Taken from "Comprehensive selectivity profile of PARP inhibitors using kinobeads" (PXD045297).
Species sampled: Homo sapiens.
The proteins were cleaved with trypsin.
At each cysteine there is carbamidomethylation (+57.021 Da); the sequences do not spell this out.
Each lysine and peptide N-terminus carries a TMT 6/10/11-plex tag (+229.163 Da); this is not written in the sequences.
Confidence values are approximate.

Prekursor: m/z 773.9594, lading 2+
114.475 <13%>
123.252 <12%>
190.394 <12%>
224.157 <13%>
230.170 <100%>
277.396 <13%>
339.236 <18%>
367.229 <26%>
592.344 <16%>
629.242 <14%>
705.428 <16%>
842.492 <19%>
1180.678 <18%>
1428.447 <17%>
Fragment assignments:
1180.678: y8
367.229: b1 +H
592.344: b3 +PQ
705.428: b4 +L
842.492: b5 +H
339.236: a1
230.170: intact tag
Call: HPQLHIESK - secure
PTMs: only the fixed ones; Monoisotopic mass: 1545.9033 Da; Precursor error: +0.6 ppm; Explained intensity: 70%; Cleavages seen: 4 of 8; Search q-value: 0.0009; Stretches of unproven order: P2-Q3, I6-K9